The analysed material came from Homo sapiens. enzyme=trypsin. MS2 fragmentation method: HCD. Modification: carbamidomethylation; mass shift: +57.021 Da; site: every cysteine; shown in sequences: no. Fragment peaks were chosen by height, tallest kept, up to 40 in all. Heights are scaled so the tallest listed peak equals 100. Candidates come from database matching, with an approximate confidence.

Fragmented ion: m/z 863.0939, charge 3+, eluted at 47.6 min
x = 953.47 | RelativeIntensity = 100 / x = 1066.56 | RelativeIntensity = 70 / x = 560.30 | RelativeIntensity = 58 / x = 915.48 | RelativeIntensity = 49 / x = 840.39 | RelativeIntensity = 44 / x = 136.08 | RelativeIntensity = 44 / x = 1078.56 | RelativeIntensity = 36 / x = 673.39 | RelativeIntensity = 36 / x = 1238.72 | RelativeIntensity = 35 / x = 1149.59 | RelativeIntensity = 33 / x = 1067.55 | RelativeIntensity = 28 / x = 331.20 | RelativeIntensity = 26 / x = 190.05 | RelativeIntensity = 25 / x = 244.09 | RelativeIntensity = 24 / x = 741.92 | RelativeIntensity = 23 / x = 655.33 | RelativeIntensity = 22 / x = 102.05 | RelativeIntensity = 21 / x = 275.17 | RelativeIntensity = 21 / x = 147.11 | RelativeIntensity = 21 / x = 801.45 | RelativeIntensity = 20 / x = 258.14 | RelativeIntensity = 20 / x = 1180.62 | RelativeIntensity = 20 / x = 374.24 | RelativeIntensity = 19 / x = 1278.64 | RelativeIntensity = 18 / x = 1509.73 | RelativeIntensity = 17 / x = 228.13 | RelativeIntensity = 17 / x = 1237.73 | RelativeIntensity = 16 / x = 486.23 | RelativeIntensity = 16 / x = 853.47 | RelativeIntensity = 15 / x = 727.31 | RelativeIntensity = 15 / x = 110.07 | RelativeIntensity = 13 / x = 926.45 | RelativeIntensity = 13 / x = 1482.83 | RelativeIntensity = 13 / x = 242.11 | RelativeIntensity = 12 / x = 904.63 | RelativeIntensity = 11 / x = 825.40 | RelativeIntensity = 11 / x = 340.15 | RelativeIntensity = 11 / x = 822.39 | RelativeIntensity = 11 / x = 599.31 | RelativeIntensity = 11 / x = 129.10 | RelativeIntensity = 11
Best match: (ac)-M(ox)ELAHSLLLNEEAYNQLGEVQK 99%
Modified residues: acetylation on the N-terminus and oxidation on M1 | Molecular formula: C112H179N29O39S | Monoisotopic mass: 2586.2636 Da | Error: -1.4 ppm | Matched intensity: 76% | Protein: HEAT repeat-containing protein 5A (HEATR5A, Q86XA9) | Protein positions: 1-22 | Taxon: Homo sapiens | Observed mass: 2586.260 Da
Peak identities: 102.05 immonium E | 110.07 immonium H | 129.10 y1-H2O | 136.08 immonium Y | 147.11 y1 | 190.05 b1 | 228.13 int LN | 244.09 int NE | 258.14 y2-NH3 | 275.17 y2 | 374.24 y3 | 560.30 y5 | 655.33 b11^2+ | 673.39 y6 | 727.31 b6 | 801.45 y7 | 822.39 b7-H2O | 840.39 b7 | 915.48 y8 | 953.47 b8 | 1066.56 b9 | 1078.56 y9 | 1149.59 y10 | 1180.62 b10 | 1278.64 y11 | 1509.73 b13